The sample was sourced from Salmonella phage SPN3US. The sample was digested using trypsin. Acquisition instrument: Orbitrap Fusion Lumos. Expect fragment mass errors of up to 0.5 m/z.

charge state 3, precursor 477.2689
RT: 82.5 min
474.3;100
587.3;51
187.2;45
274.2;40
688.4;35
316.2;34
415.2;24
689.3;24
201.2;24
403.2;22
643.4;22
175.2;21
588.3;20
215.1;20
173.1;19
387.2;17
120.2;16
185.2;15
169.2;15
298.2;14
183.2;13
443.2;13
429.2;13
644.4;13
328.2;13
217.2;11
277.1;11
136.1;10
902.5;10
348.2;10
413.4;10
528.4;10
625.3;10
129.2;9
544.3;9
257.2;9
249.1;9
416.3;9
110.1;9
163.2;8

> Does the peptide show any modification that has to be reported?
Negative.

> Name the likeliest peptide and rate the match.
VTDVIDVTIAEVR
Conf.: almost certain
Alternative assignments: n/a

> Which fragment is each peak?
* 173.1 = a2
* 175.2 = y1
* 183.2 = b2-H2O
* 201.2 = b2
* 274.2 = y2
* 298.2 = b3-H2O
* 316.2 = b3
* 387.2 = a4
* 403.2 = y3
* 413.4 = b8-H2O++
* 415.2 = b4
* 416.3 = b4 isotope
* 474.3 = y4
* 528.4 = b5
* 587.3 = y5
* 588.3 = y5 isotope
* 625.3 = b6-H2O
* 643.4 = b6
* 688.4 = y6
* 902.5 = y8